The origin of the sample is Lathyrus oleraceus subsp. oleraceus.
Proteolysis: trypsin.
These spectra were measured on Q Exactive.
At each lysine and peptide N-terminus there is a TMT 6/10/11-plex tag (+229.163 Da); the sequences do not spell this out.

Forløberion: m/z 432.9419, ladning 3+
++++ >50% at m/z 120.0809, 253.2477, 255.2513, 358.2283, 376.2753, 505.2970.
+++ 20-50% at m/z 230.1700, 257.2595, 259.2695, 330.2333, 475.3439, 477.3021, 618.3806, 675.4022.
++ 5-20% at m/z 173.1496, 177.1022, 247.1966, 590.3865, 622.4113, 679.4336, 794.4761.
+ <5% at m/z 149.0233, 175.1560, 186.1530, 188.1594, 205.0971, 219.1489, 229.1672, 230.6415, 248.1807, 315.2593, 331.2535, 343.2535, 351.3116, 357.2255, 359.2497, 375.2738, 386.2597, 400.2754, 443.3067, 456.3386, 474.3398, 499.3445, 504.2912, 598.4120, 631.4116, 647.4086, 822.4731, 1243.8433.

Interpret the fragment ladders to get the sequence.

Taking the precursor at m/z 432.9419 with its charge of 3+, we get a neutral mass of 1295.804 Da.

y series read C-terminus first; origin at water plus a proton (19.018):
y1 376.2753: +357.2575 = K(+229.16)
y2 475.3439: +99.0686 = V
y3 622.4113: +147.0674 = F
y4 679.4336: +57.0223 = G
From the final y ion to the whole peptide (MH+): 617.38 = unidentified residues

Beginning at a proton (1.007), read the b ions from the N-terminus:
b1 358.2283: +357.2210 = Q with the terminal +229.16
b2 505.2970: +147.0687 = F
b3 618.3806: +113.0836 = L/I
b4 675.4022: +57.0216 = G
b5 822.4731: +147.0709 = F
Whole peptide (MH+, less water) minus the last b ion: 456.33 = a gap that fits K(+229.16) + V (order open)

The peptide comes out as QFLGFVK, calculated mass 1295.801 Da. Telling L from I takes more than these masses.

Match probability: 99%
Labelled peaks:
376.2753: y1
475.3439: y2
622.4113: y3
679.4336: y4
358.2283: b1
505.2970: b2
618.3806: b3
675.4022: b4
822.4731: b5
359.2497: y1-NH3
330.2333: a1
477.3021: a2
590.3865: a3
647.4086: a4
794.4761: a5
177.1022: internal GF-CO
205.0971: internal GF
120.0809: immonium F
230.1700: whole tag